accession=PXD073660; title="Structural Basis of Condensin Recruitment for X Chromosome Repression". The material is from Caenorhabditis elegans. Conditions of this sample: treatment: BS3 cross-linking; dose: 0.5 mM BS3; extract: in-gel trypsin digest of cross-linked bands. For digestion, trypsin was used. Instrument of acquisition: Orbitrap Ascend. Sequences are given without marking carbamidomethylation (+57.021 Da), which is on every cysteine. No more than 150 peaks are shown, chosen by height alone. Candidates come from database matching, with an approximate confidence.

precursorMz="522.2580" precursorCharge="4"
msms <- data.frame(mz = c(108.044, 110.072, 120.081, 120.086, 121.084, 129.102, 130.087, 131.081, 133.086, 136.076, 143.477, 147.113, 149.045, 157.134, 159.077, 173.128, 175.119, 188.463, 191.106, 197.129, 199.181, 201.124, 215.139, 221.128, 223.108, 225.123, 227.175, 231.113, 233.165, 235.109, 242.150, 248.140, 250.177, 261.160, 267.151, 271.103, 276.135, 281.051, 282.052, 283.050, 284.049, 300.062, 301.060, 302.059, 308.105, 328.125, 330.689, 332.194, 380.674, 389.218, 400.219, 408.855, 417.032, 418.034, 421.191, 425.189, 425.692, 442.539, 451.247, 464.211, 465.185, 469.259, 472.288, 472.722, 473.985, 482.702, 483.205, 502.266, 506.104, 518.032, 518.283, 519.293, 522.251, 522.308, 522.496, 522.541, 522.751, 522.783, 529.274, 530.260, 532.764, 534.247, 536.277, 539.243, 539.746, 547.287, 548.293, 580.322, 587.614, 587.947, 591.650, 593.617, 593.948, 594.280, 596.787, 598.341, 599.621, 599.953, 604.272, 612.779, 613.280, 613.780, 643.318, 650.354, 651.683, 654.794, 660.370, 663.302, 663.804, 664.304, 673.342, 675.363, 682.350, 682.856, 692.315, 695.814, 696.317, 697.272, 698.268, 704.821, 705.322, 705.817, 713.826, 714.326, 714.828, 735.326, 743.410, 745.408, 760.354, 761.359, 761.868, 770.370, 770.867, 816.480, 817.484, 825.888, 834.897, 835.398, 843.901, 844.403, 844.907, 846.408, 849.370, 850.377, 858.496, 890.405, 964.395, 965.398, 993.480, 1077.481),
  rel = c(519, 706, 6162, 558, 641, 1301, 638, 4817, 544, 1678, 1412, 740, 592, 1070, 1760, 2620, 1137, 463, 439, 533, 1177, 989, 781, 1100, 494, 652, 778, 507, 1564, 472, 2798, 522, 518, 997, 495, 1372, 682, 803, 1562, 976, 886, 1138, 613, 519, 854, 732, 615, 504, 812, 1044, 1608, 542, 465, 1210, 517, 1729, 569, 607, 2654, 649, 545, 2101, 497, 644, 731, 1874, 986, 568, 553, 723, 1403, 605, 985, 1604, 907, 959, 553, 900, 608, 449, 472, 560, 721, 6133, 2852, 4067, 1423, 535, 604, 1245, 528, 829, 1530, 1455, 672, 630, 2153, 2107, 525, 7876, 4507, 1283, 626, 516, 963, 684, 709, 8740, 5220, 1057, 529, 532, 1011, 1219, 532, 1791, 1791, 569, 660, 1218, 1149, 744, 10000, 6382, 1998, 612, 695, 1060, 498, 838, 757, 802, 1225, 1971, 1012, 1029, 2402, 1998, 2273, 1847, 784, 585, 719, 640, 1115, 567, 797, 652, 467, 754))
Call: SAIQFLTTFLDNNRHGHD
How sure: confident
Calculated monoisotopic mass: 2085.0028 Da | Mass error: +0.0 ppm | Share of listed intensity explained: 60% | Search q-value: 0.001 | Taxon: Caenorhabditis elegans | Peptide ends: one end was not made by the enzyme
Fragment annotation: {"110.072": "imm H", "120.081": "imm F", "121.084": "imm F isotope", "131.081": "a_2", "159.077": "b_2", "197.129": "int. LT-H2O", "215.139": "int. LT", "233.165": "int. FL-CO", "242.150": "int. IQ", "248.140": "int. QF-CO", "261.160": "int. FL", "271.103": "y_2", "276.135": "int. QF", "328.125": "y_3", "389.218": "int. IQF", "400.219": "b_4", "408.855": "y_10+++", "425.189": "y_7++", "425.692": "y_7++ isotope", "442.539": "y_11+++", "465.185": "y_4", "482.702": "y_8++", "483.205": "y_8++ isotope", "519.293": "a_5", "522.251": "int. NNRH", "529.274": "b_5-H2O", "530.260": "b_5-NH3", "539.243": "y_9++", "539.746": "y_9++ isotope", "547.287": "b_5", "548.293": "b_5 isotope", "612.779": "y_10++", "613.280": "y_10++ isotope", "613.780": "y_10++ 2nd isotope", "643.318": "y_16+++", "654.794": "y_11-NH3++", "660.370": "b_6", "663.302": "y_11++", "663.804": "y_11++ isotope", "664.304": "y_11++ 2nd isotope", "704.821": "y_12-H2O++", "705.322": "y_12-H2O++ isotope", "705.817": "y_12-H2O++ 2nd isotope", "713.826": "y_12++", "714.326": "y_12++ isotope", "714.828": "y_12++ 2nd isotope", "735.326": "y_6", "743.410": "b_7-H2O", "761.359": "y_13-H2O++", "770.370": "y_13++", "770.867": "y_13++ isotope", "834.897": "y_14-H2O++", "835.398": "y_14-H2O++ isotope", "843.901": "y_14++", "844.403": "y_14++ isotope", "844.907": "y_14++ 2nd isotope", "849.370": "y_7", "850.377": "y_7 isotope", "964.395": "y_8", "965.398": "y_8 isotope", "1077.481": "y_9"}